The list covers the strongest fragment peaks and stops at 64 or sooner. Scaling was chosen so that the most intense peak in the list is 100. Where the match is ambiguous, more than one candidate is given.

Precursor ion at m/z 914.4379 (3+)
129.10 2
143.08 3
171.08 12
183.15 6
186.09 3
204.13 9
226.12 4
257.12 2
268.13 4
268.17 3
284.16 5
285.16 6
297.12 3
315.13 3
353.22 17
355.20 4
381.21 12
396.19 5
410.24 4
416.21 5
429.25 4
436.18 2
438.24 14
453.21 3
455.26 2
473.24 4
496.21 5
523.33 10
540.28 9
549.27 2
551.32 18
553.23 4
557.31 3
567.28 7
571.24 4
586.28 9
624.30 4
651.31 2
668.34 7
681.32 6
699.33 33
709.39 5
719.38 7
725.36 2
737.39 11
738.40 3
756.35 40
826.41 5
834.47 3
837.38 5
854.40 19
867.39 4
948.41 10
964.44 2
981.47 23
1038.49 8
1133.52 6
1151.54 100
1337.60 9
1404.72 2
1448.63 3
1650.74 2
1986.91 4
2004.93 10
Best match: GEP(+15.99)GPIGIP(+15.99)GLAGQQGEP(+15.99)GPQGP(+15.99)P(+15.99)GPDGK - favoured; or GEPGP(+15.99)IGIP(+15.99)GLAGQQGEP(+15.99)GPQGP(+15.99)P(+15.99)GPDGK - outside chance
Observed mass: 2740.292 Da
Ions assigned (first sequence):
129.10 2 y(1)-18
143.08 3 internal P(+15.99)G-28
171.08 12 internal P(+15.99)G
183.15 6 ?
186.09 3 internal GQ
204.13 9 y(2)
226.12 4 internal PQ
257.12 2 internal QQ
268.13 4 internal P(+15.99)GP
268.17 3 internal GPI
284.16 5 internal GIP(+15.99)
285.16 6 ?
297.12 3 internal QGE-18
315.13 3 internal QGE
353.22 17 ?
355.20 4 internal P(+15.99)GLA
381.21 12 internal P(+15.99)GPI
396.19 5 internal P(+15.99)GPQ
410.24 4 ?
416.21 5 y(4)
429.25 4 ?
436.18 2 b(5)-18
438.24 14 internal P(+15.99)GPIG
453.21 3 internal P(+15.99)GPQG
455.26 2 ?
473.24 4 y(5)
496.21 5 internal P(+15.99)P(+15.99)GPD
523.33 10 ?
540.28 9 internal P(+15.99)GLAGQ
549.27 2 b(6)-18
551.32 18 internal P(+15.99)GPIGI
553.23 4 internal P(+15.99)P(+15.99)GPDG
557.31 3 ?
567.28 7 b(6)
571.24 4 ?
586.28 9 y(6)
624.30 4 b(7)
651.31 2 ?
668.34 7 ?
681.32 6 y(7)-18
699.33 33 y(7)
709.39 5 a(8)
719.38 7 b(8)-18
725.36 2 ?
737.39 11 b(8)
738.40 3 ?
756.35 40 y(8)
826.41 5 ?
834.47 3 ?
837.38 5 ?
854.40 19 ?
867.39 4 y(9)-17
948.41 10 ?
964.44 2 y(10)-17
981.47 23 y(10)
1038.49 8 y(11)
1133.52 6 y(12)-18
1151.54 100 y(12)
1337.60 9 y(14)
1404.72 2 b(15)
1448.63 3 y(15)-17
1650.74 2 y(17)
1986.91 4 y(21)-18
2004.93 10 y(21)

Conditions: Source species: Exaiptasia diaphana. Experimental condition: material: whole anemones; extract: TiO2 phosphopeptide enrichment after high pH fractionation. Protease used: trypsin. Charge deconvolution was applied to those fragments whose charge was readable.